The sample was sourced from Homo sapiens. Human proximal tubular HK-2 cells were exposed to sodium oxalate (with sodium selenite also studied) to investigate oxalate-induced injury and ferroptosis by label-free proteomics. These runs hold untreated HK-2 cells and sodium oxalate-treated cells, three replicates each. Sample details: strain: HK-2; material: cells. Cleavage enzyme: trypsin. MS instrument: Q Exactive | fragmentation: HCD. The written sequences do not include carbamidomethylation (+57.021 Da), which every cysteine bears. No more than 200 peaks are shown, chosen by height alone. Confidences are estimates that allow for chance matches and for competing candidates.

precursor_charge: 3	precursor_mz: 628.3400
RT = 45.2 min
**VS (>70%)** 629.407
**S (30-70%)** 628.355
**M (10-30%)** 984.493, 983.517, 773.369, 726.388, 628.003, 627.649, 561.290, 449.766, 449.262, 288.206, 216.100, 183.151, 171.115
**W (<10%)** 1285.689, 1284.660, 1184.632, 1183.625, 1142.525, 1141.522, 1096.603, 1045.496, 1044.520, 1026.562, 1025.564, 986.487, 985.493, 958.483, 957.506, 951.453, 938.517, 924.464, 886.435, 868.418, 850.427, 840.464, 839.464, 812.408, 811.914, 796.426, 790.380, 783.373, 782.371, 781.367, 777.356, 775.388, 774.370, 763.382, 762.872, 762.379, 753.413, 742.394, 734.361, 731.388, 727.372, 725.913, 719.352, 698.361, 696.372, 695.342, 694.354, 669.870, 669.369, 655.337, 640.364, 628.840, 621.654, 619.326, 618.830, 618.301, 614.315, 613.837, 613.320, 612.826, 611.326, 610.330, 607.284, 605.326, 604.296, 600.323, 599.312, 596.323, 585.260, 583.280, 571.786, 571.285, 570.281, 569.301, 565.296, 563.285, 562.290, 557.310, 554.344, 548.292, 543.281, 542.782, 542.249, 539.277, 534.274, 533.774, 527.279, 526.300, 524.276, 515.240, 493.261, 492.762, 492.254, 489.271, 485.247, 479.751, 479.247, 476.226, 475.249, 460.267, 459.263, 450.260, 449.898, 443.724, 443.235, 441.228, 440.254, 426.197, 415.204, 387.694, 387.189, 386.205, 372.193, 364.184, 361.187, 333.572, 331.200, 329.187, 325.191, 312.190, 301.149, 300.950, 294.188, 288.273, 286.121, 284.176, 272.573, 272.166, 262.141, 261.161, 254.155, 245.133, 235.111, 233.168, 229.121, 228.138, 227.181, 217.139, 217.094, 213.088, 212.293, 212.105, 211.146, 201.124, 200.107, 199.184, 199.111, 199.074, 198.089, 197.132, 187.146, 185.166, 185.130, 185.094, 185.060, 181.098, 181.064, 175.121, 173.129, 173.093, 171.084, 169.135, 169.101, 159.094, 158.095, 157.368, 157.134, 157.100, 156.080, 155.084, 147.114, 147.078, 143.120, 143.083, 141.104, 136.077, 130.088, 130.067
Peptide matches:
- SQIAAQTSASVLAEELHK [0.99]
Modifications: none
Calculated monoisotopic mass: 1881.9796 Da
Precursor mass error: +9.8 ppm
Bond coverage: 14 of 17
Protein: Kinectin (KTN1, Q86UP2)
Protein positions: 590-607
Protein's organism: Homo sapiens
Neutral mass: 1881.998 Da
Termini: one end was not made by the enzyme
Ion assignments:
mz,ion
130.088,y1-NH3
147.114,y1
198.089,b2-H2O
199.074,b2-NH3
216.100,b2
284.176,y2
329.187,b3
526.300,y4
599.312,b6
655.337,y5
698.361,y13-NH3++
726.388,y6
742.394,y14++
839.464,y7
840.464,y7 iso1
938.517,y8
1025.564,y9
1026.562,y9 iso1
1044.520,b11
1096.603,y10
1183.625,y11
1184.632,y11 iso1
1284.660,y12